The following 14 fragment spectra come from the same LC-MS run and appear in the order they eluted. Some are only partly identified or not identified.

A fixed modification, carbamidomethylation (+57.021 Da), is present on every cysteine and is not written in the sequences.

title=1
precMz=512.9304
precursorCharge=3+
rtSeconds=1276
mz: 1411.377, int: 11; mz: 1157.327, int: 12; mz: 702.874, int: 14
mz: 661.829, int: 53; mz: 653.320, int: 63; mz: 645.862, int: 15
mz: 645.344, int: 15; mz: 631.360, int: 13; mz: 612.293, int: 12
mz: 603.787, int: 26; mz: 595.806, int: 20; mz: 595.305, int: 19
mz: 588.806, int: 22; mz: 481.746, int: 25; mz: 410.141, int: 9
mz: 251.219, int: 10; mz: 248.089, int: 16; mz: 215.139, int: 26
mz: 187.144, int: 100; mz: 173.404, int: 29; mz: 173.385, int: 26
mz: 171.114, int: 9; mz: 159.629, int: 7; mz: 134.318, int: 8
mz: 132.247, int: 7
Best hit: TIVAEGHRPSQIND (85%)
Interpreted peaks: {"a2": 187.144, "y12-NH3^2+": 653.320, "y12^2+": 661.829, "b2": 215.139, "y11-NH3^2+": 603.787, "b11^2+": 588.806, "y2": 248.089, "b12^2+": 645.344, "y11^2+": 612.293, "internal-VA": 171.114}

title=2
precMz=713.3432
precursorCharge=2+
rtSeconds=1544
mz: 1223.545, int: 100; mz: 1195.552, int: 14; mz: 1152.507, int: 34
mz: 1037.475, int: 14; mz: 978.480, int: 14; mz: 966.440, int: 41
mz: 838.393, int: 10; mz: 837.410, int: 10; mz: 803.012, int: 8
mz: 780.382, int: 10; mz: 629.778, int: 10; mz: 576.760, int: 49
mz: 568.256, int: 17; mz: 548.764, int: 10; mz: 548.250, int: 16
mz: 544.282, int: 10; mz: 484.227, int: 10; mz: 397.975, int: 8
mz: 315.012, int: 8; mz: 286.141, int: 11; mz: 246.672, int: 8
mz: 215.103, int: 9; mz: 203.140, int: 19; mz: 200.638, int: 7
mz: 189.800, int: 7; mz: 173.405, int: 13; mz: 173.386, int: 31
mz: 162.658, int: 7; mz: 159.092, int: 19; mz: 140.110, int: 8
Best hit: WAAAHQ(deam)TAQEGAIA (35%); or WAAAHQTAQ(deam)EGAIA (25%)
The peaks do not settle the modification site.
Interpreted peaks for the first candidate: {"b12": 1223.545, "b11^2+": 576.760, "b9": 966.440, "b11": 1152.507, "W immonium": 159.092, "y2": 203.140, "b10^2+": 548.250, "a12": 1195.552, "b8": 838.393}

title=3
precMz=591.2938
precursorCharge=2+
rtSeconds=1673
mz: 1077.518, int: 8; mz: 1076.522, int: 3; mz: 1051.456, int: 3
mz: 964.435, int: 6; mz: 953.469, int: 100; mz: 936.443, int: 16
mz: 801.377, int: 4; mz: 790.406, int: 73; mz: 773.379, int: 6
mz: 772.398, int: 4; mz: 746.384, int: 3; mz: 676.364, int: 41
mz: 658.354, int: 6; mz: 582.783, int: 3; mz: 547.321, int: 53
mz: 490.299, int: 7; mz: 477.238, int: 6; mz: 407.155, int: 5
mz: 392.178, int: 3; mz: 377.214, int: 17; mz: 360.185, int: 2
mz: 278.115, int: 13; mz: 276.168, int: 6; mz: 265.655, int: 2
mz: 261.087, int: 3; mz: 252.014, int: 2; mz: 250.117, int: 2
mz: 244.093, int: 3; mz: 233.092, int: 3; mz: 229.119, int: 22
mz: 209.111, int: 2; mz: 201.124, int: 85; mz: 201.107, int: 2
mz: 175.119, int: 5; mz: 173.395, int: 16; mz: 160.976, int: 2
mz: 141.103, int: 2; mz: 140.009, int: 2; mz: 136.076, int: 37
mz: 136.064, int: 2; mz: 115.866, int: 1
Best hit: DIYNQ(deam)GLTTR (99%)
Interpreted peaks: {"y8": 953.469, "a2": 201.124, "y7": 790.406, "y5": 547.321, "y6": 676.364, "Y immonium": 136.076, "b2": 229.119, "y3": 377.214, "y8-NH3": 936.443, "internal-YN": 278.115, "y4": 490.299, "y6-H2O": 658.354, "y8^2+": 477.238, "y7-NH3": 773.379, "y2": 276.168, "internal-YNQ(deam)": 407.155, "y1": 175.119, "y7-H2O": 772.398, "internal-NQ(deam)": 244.093, "b3": 392.178, "precursor-NH3^2+": 582.783, "internal-YN-CO": 250.117, "y3-NH3": 360.185}

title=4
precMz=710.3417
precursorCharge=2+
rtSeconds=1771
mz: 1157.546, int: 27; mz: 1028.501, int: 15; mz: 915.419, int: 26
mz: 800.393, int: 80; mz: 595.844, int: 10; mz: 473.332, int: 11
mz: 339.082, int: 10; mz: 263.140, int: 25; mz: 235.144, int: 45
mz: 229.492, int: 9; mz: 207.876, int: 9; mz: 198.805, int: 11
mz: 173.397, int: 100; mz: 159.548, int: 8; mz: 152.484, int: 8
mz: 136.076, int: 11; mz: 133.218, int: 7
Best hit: YVEIDPDNGEIR (90%)
Interpreted peaks: {"y7": 800.393, "a2": 235.144, "y10": 1157.546, "y8": 915.419, "b2": 263.140, "y9": 1028.501, "Y immonium": 136.076}

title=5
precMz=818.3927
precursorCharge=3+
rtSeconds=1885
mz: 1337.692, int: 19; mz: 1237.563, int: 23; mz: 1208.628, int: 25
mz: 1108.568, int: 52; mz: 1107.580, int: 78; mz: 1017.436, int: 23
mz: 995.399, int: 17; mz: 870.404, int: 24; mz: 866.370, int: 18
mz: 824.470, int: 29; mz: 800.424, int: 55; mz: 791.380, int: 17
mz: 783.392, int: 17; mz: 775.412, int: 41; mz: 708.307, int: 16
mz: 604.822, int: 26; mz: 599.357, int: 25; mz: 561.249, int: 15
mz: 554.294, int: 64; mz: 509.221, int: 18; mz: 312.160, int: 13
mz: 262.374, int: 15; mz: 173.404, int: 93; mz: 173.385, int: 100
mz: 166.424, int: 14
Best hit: LQDNDGGAVM(ox)VETPEGPQPVEVR (90%)
Interpreted peaks: {"y10": 1107.580, "y10^2+": 554.294, "y7": 824.470, "y11^2+": 604.822, "y5": 599.357, "y11": 1208.628, "b9": 870.404, "b10": 1017.436, "y12": 1337.692, "y14-H2O^2+": 783.392}

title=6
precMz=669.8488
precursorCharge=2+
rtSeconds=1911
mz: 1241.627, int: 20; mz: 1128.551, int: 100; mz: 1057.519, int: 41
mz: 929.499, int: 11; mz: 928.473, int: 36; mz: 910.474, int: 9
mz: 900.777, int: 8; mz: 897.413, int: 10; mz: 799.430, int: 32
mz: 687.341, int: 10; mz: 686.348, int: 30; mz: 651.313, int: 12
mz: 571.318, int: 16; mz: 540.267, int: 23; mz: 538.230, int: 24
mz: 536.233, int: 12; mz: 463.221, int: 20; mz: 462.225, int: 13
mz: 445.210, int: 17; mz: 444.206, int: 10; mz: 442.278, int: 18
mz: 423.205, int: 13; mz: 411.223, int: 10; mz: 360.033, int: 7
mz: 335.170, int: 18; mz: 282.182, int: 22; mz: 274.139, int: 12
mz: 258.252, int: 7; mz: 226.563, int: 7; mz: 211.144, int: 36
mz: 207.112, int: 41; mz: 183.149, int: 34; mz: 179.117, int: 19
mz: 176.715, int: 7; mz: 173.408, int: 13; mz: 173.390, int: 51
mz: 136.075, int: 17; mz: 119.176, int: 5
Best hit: PLAEEIDEPLGR (99%)
Interpreted peaks: {"y10": 1128.551, "y9": 1057.519, "y8": 928.473, "b2": 211.144, "a2": 183.149, "y7": 799.430, "y6": 686.348, "b5": 540.267, "b3": 282.182, "y11": 1241.627, "y4": 442.278, "y5": 571.318, "b8": 897.413, "b4": 411.223}

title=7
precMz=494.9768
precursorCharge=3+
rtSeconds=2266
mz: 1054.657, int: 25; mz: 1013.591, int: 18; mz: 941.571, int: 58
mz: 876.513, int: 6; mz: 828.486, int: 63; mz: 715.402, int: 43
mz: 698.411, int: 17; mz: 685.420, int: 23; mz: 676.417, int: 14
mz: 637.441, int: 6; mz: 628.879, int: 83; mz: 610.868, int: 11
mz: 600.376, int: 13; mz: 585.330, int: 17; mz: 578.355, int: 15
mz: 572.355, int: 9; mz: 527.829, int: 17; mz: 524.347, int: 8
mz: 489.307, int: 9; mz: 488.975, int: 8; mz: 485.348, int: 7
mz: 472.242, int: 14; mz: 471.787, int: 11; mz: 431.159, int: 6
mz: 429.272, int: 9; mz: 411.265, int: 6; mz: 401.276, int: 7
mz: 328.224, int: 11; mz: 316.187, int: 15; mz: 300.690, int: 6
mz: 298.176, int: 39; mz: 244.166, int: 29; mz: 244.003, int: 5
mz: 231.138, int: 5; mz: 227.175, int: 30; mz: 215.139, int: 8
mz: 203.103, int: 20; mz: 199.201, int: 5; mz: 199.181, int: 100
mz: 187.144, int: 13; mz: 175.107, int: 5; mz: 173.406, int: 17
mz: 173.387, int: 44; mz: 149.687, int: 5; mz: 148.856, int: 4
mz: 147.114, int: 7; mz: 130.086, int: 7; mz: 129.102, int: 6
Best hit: LLTTILLN(deam)DKLPK (99%)
Interpreted peaks: {"a2": 199.181, "y11^2+": 628.879, "y7": 828.486, "y8": 941.571, "y6": 715.402, "internal-LTT-H2O": 298.176, "b2": 227.175, "y2": 244.166, "y9": 1054.657, "y12^2+": 685.420, "internal-TT": 203.103, "y9^2+": 527.829, "internal-LTT": 316.187, "y10^2+": 578.355, "internal-LN(deam)DK": 472.242, "y12-H2O^2+": 676.417, "y5": 600.376, "internal-LT-CO": 187.144, "b3": 328.224, "precursor-NH3^3+": 489.307, "b4": 429.272, "internal-LT": 215.139, "precursor-H2O^3+": 488.975, "b5-H2O": 524.347, "y4": 485.348, "a4": 401.276, "y1": 147.114, "y1-NH3": 130.086, "y1-H2O": 129.102, "b4-H2O": 411.265, "y5^2+": 300.690, "internal-TT-CO": 175.107}

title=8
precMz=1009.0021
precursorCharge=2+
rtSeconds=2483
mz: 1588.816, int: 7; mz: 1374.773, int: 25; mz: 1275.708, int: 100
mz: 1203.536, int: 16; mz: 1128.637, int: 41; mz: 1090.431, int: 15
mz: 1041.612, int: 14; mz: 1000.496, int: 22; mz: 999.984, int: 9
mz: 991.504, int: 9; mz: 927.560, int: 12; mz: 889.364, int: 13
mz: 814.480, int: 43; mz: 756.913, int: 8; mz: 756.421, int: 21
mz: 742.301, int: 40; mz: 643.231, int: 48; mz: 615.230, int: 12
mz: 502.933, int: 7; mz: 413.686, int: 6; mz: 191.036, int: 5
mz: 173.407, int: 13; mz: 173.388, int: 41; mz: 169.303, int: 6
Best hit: CYAQ(-nh3)HVFSNLPSGIIATR (40%)
Interpreted peaks: {"y12": 1275.708, "b5": 643.231, "y8": 814.480, "y11": 1128.637, "b6": 742.301, "y13": 1374.773, "precursor-NH3^2+": 1000.496, "y14^2+": 756.421, "b10": 1203.536, "b9": 1090.431, "y10": 1041.612, "b7": 889.364, "y9": 927.560, "precursor-H2O^2+": 999.984}

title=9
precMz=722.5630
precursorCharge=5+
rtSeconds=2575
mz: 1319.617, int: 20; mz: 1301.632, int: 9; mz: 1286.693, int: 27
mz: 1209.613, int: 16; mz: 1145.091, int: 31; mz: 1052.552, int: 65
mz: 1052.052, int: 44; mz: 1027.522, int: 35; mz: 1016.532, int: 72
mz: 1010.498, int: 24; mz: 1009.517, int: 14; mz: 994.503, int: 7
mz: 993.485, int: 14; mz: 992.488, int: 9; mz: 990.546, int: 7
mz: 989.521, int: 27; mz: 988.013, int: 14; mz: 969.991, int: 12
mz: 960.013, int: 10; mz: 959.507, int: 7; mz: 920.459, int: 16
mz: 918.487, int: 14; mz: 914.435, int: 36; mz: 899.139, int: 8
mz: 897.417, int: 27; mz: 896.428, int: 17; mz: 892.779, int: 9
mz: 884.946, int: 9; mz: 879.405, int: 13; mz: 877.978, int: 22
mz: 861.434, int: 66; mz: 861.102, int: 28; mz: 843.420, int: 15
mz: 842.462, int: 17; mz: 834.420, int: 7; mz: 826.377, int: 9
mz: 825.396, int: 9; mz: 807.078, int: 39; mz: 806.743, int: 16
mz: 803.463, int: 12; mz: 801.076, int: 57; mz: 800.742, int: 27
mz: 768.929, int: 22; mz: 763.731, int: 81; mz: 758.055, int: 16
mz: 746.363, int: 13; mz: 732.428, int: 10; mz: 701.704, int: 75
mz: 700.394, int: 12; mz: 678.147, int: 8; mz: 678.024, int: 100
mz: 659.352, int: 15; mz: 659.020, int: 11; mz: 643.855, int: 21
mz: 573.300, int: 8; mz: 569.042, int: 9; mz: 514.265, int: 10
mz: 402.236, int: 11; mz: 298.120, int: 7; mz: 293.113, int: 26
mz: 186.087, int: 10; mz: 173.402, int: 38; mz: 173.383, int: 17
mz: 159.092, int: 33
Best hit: ANGSIANASGALYEWAGGYAFHLPTVADAGKIEASK with an M+1 precursor (99%)
Interpreted peaks: {"y20^3+": 678.024, "y22^3+": 763.731, "y21^3+": 701.704, "y20^2+": 1016.532, "y24^3+ M+1": 861.434, "y21^2+ M+1": 1052.552, "y21^2+": 1052.052, "y23^3+ M+1": 807.078, "b11": 914.435, "b12": 1027.522, "W immonium": 159.092, "y22^2+": 1145.091, "y24^3+": 861.102, "b11-NH3": 897.417, "y10": 989.521, "y13": 1286.693, "internal-YE": 293.113, "b12-NH3": 1010.498, "y15^2+": 768.929, "y17^2+": 877.978, "y13^2+": 643.855, "b14": 1319.617, "b11-H2O": 896.428, "y16^2+": 842.462, "y23^3+": 806.743, "y23^2+": 1209.613, "y19^3+ M+1": 659.352, "y19^2+": 988.013, "y9": 918.487, "b12-H2O": 1009.517, "y14^2+": 700.394, "y8": 803.463, "y8^2+": 402.236, "y19^3+": 659.020, "b2": 186.087, "y18^2+ M+1": 960.013, "b6": 514.265, "y7": 732.428, "b10-H2O": 825.396, "b10-NH3": 826.377, "b14-H2O": 1301.632, "y18^2+": 959.507}

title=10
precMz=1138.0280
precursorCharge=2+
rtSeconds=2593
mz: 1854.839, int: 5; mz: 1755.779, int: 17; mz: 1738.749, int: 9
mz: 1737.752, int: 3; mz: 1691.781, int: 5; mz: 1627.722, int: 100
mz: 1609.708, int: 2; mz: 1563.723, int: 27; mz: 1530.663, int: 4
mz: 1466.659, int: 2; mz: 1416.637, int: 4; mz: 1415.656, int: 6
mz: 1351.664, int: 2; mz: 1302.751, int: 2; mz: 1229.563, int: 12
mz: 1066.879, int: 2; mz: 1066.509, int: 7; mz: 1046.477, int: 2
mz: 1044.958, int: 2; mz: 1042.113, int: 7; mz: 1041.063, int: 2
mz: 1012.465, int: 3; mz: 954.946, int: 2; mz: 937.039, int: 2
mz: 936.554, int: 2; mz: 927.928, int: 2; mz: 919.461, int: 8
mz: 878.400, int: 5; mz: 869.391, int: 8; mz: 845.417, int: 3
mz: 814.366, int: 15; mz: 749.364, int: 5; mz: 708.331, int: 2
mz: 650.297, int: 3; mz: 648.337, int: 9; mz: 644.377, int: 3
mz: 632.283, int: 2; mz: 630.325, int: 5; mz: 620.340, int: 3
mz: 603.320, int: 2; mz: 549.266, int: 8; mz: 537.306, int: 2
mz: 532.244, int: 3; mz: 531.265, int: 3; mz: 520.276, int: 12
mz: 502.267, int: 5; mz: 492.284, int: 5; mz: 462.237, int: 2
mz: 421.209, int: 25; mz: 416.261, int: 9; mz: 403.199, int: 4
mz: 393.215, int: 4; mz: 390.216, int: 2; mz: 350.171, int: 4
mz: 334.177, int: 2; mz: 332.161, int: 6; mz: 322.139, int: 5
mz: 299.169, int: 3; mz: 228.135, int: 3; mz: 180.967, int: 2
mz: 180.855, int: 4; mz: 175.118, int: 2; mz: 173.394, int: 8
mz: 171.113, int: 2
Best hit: VSYAVQPDWYM(ox)GW(diox)LDGALR (90%)
Interpreted peaks: {"y13": 1627.722, "y13-CH4SO": 1563.723, "b4": 421.209, "y14": 1755.779, "y13^2+": 814.366, "y10": 1229.563, "b5": 520.276, "b6": 648.337, "y4": 416.261, "y14-NH3": 1738.749, "y8": 919.461, "y14-H2O^2+": 869.391, "y9": 1066.509, "y11": 1415.656, "b3-H2O": 332.161, "y15": 1854.839, "b6-H2O": 630.325, "y14-CH4SO": 1691.781, "y14^2+": 878.400, "b5-H2O": 502.267, "internal-SYA": 322.139, "a5": 492.284, "b3": 350.171, "b4-H2O": 403.199, "y12": 1530.663, "a4": 393.215, "a6": 620.340, "y7-NH3": 845.417, "y14-H2O": 1737.752, "y6": 644.377, "internal-AVQ": 299.169, "internal-VQ": 228.135, "y13-H2O": 1609.708, "internal-YAV": 334.177, "internal-YAVQ": 462.237, "y15^2+": 927.928, "b9": 1046.477, "internal-AV": 171.113, "y1": 175.118, "y11^2+": 708.331, "y16-NH3^2+": 954.946}

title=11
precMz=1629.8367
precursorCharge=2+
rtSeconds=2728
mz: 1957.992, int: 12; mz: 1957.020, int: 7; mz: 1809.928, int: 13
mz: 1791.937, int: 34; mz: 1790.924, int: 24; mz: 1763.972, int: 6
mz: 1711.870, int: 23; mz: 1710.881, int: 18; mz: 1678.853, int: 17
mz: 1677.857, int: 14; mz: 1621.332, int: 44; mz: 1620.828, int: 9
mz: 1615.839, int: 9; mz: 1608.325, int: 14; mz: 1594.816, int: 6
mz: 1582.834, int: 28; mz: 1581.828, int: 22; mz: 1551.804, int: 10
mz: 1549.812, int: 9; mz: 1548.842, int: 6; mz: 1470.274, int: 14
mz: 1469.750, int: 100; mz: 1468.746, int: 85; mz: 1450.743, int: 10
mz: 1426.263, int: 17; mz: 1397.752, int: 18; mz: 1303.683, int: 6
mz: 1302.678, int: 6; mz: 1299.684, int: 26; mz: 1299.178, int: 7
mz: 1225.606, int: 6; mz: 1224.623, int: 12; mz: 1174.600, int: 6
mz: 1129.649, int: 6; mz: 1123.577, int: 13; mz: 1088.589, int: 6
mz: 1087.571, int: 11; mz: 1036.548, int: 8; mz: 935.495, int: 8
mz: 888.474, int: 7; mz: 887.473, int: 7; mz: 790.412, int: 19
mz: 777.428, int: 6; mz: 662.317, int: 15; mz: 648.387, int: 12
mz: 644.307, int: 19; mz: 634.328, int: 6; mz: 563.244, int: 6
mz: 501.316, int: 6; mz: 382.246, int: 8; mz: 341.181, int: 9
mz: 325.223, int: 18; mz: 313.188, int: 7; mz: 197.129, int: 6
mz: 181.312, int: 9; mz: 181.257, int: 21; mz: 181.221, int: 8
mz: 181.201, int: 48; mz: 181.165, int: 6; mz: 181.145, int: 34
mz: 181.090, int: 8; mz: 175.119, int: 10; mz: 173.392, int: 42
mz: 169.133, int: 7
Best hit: ASYSGPVKPSLSQFVELPFTSTSAEFNVLR (99%)
Interpreted peaks: {"y13 M+1": 1469.750, "y13": 1468.746, "precursor-NH3^2+": 1621.332, "y16-H2O": 1791.937, "y14 M+1": 1582.834, "b17": 1790.924, "y15 M+1": 1711.870, "y14": 1581.828, "b7-H2O": 644.307, "b8": 790.412, "y15": 1710.881, "internal-PVK": 325.223, "b16 M+1": 1678.853, "b7": 662.317, "b16": 1677.857, "y10": 1123.577, "y16": 1809.928, "y5": 648.387, "y11": 1224.623, "b11": 1087.571, "y13-H2O": 1450.743, "y1": 175.119, "precursor-H2O^2+": 1620.828, "internal-SGPV": 341.181, "y9": 1036.548, "y8": 935.495, "internal-GPVK": 382.246, "y17": 1957.020, "internal-KPS": 313.188, "b9 M+1": 888.474, "y23^2+": 1299.178, "b9": 887.473, "internal-PV-CO": 169.133, "y6": 777.428, "b13 M+1": 1303.683, "b13": 1302.678, "y4": 501.316, "b12": 1174.600, "internal-PV": 197.129, "b6": 563.244}

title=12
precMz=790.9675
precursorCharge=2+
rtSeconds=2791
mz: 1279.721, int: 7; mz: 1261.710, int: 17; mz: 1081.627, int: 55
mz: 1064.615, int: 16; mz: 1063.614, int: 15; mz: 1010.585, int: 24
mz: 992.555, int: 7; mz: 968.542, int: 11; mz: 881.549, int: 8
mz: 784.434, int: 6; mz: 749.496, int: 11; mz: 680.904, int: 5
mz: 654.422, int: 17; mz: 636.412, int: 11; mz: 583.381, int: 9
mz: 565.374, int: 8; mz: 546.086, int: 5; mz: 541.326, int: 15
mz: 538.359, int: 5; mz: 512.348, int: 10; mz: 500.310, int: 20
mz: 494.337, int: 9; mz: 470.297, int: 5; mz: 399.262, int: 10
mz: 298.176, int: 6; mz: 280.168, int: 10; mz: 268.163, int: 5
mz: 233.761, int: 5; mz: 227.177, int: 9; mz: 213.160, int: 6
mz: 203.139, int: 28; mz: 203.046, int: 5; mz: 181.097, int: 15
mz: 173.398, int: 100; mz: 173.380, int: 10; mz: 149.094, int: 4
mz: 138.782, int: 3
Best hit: LLATLAALNEAPTVIA (99%)
Interpreted peaks: {"b11": 1081.627, "y2": 203.139, "b10": 1010.585, "y5": 500.310, "b13-H2O": 1261.710, "b7": 654.422, "b11-NH3": 1064.615, "b11-H2O": 1063.614, "b7-H2O": 636.412, "b8-H2O": 749.496, "internal-PTV-H2O": 280.168, "b4": 399.262, "b5": 512.348, "b2": 227.177, "b6": 583.381, "b5-H2O": 494.337, "b9": 881.549, "b6-H2O": 565.374, "b13": 1279.721, "internal-PTV": 298.176, "internal-VI": 213.160}

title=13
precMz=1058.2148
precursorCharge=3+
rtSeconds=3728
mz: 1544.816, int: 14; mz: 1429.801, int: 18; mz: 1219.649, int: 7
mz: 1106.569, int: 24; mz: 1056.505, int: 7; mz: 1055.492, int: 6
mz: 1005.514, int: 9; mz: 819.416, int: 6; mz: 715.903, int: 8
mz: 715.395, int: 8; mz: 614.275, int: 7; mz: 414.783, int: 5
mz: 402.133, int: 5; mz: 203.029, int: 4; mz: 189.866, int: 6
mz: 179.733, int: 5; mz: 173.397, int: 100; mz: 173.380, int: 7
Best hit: DLADQAIDAAASISATLDPLITSVNELGGTTK with an M+1 precursor (90%)
Interpreted peaks: {"y11": 1106.569, "y14": 1429.801, "y15": 1544.816, "y10": 1005.514, "y14^2+ M+1": 715.903, "y14^2+": 715.395, "b6": 614.275, "y12": 1219.649, "b11 M+1": 1056.505, "y8": 819.416, "b11": 1055.492}

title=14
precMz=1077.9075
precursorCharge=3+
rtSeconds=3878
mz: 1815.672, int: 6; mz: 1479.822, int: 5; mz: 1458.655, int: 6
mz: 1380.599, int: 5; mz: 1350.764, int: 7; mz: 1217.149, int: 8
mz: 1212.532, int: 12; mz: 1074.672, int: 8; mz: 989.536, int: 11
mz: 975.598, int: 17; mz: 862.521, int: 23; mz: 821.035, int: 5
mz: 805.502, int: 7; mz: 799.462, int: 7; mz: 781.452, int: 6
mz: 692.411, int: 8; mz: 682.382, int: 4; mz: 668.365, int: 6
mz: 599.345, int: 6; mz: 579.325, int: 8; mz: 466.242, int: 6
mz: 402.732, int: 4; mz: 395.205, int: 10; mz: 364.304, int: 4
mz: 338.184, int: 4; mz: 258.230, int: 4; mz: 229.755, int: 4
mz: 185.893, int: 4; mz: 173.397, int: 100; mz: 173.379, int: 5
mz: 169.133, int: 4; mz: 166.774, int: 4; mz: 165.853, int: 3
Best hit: LSEVAVSLPELDEEQLEEFVIGLLLAGYR (90%)
Interpreted peaks: {"y8": 862.521, "y9": 975.598, "y3": 395.205, "y6": 692.411, "y5": 579.325, "y21^2+": 1217.149, "y10": 1074.672, "b8": 799.462, "y12": 1350.764, "y7": 805.502, "y4": 466.242, "b6": 599.345, "b7-H2O": 668.365, "b8-H2O": 781.452, "y13": 1479.822, "y2": 338.184}

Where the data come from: The sample comes from Ferrimicrobium acidiphilum DSM 19497. Conditions of this sample: run type: fraction series; strain: DSM 19497; material: cells; fraction: basic reverse phase fraction 04. Protein cleavage by trypsin. Spectra were recorded on Orbitrap Fusion using HCD fragmentation.